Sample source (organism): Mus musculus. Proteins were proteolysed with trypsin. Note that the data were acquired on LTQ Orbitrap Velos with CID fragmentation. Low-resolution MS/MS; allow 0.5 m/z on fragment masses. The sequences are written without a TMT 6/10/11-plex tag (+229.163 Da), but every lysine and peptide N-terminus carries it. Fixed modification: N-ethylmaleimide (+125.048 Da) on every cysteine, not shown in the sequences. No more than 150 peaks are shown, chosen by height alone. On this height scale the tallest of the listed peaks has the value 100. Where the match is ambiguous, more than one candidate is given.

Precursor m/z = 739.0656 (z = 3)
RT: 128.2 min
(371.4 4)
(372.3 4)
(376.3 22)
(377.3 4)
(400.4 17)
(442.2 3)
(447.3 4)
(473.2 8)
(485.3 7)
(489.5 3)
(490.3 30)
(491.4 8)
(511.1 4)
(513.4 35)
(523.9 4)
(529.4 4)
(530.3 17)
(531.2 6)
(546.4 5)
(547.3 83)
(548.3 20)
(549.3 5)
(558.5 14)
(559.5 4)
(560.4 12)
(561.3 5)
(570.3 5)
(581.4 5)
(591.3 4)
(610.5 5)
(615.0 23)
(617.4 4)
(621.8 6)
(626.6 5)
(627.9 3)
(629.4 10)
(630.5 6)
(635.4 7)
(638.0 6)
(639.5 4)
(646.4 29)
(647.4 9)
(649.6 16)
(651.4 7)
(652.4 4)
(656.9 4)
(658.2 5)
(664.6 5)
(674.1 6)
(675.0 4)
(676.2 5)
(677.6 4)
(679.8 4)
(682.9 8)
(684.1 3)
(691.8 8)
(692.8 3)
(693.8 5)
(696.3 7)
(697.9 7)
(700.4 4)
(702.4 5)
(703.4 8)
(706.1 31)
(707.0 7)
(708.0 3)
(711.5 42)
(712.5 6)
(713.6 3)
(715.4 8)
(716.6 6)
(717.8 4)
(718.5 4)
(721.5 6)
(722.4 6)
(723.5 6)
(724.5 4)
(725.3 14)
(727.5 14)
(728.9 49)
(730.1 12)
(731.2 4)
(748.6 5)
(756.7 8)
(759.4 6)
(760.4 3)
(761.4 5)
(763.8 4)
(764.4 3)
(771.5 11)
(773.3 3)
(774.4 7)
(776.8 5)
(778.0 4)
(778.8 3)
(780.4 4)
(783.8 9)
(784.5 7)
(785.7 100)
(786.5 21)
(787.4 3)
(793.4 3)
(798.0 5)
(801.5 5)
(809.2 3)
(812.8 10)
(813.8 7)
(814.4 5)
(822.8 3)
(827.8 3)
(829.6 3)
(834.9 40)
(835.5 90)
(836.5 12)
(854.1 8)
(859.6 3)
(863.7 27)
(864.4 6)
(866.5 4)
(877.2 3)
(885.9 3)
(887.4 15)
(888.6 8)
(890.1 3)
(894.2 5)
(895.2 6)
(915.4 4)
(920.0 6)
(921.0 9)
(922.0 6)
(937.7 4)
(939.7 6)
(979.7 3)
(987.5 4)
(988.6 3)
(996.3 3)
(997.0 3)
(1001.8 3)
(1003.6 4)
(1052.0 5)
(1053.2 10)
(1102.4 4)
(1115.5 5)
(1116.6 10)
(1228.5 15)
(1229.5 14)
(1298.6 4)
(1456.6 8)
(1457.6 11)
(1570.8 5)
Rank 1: MLGNEICLCIVGNK [confident]
Molecular formula: C91[13C]8H165N21[15N]2O27S3
Theoretical neutral mass: 2214.1616 Da
Protein: Ras-related protein Rab-21 (Rab21, P35282)
Position in protein: 118-131
Fragment matches: b10(2+) or y10(2+) 785.7, y3 547.3, b9(2+) 728.9, b11(2+) 834.9, b3-H2O 513.4, y2 490.3, y4 646.4, b12(2+) 863.7, b8(2+) 615.0, y1 376.3, y3+i 548.3, y3-NH3 530.3, b6 887.4, b8 1228.5, b8+i 1229.5, b7(2+) 558.5, y4-NH3 629.4, y4+i 647.4, b9 1456.6, y2-NH3 473.2, y2+i 491.4, b6+i 888.6, b5 774.4, y3-NH3+i 531.2, y10 1570.8, b7 1115.5, y6 987.5, y1+i 377.3, y6+i 988.6